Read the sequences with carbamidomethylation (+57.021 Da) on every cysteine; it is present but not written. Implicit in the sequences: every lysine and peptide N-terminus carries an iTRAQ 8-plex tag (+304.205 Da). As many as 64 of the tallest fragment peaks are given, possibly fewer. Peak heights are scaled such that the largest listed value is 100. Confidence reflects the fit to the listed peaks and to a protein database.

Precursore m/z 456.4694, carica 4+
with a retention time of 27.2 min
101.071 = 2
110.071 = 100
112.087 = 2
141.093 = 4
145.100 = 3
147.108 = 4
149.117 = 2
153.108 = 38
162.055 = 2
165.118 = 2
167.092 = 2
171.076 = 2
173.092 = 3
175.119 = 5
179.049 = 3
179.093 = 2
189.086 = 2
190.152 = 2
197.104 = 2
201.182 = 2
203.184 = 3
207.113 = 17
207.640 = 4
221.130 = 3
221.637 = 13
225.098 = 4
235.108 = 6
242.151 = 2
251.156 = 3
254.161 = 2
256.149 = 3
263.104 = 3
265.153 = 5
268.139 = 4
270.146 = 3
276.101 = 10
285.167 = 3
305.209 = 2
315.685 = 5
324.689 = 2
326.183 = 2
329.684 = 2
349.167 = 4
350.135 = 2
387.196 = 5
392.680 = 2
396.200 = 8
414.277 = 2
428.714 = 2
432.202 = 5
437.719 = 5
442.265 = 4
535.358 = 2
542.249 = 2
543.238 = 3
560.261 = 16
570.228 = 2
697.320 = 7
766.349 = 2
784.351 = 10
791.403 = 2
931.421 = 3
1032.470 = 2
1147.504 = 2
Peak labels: 179.049 (y1); 276.101 (y2); 432.202 (y3); 560.261 (y4); 697.320 (y5); 349.167 (y5++); 784.351 (y6); 392.680 (y6++); 931.421 (y7); 1032.470 (y8); 1147.504 (y9); 442.265 (b1); 221.637 (b1++); 265.153 (b2++); 791.403 (b4); 396.200 (b4++); 542.249 (y4-H2O); 543.238 (y4-NH3); 766.349 (y6-H2O); 256.149 (b2-H2O++); 329.684 (b3-H2O++); 387.196 (b4-H2O++); 437.719 (b5-H2O++); 414.277 (a1); 197.104 (int SH-CO); 207.113 (int SF-CO); 225.098 (int SH); 235.108 (int SF); 254.161 (int RP); 263.104 (int FD); 285.167 (int QR); 350.135 (int SFD); 101.071 (Imm-Q); 110.071 (Imm-H); 112.087 (Imm-R-NH3)
First choice: HSFDTFSHQRPC 99%
Formula: C72[13C]7H115N24[15N]O23S; Mass error: -2.1 ppm; Share of listed intensity explained: 70%; Backbone bonds with an ion: 11 of 11; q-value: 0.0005; Cleavage: one end was not made by the enzyme; Residues whose order the peaks leave open: none

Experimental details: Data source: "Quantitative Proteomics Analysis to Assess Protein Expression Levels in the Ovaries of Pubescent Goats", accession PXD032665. The sample was obtained from Capra hircus. Sample conditions: strain: Anhui white goat; material: ovary; itraq mix: prepubertal and pubertal ovaries. The sample was digested using trypsin. Source instrument: Q Exactive HF.